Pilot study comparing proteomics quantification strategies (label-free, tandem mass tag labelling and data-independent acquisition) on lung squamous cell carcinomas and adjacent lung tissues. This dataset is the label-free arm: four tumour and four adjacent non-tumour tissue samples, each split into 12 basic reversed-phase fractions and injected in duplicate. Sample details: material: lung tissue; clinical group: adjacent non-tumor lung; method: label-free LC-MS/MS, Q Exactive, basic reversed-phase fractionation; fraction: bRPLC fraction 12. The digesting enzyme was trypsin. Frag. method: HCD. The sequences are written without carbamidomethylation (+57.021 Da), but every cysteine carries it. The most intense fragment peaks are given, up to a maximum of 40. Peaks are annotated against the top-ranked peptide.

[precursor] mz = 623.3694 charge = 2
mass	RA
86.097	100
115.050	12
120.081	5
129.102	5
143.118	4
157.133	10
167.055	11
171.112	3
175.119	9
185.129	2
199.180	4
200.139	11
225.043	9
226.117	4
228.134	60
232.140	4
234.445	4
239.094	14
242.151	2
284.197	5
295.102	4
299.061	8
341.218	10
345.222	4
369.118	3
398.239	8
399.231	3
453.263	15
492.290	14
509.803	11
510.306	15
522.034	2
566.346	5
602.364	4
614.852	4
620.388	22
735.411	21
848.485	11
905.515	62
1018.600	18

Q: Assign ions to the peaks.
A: imm. L/I 86.10, b_1 115.05, imm. F 120.08, internal LG-CO 143.12, internal LG 171.11, y_1 175.12, a_2 200.14, b_2 228.13, y_2 232.14, internal LLG 284.20, b_3 341.22, y_3 345.22, b_4 398.24, y_8^2 453.26, y_4 492.29, y_9^2 509.80, y_10^2 566.35, prec-NH3^2 614.85, y_5 620.39, y_6 735.41, y_8 905.52, y_9 1018.60

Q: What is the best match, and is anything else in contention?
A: [+43.0058]-ALLGLDKFLGR (confidence 99%)

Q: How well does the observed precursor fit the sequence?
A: That is an error of +0.1 ppm, since the calculated m/z is 623.3693.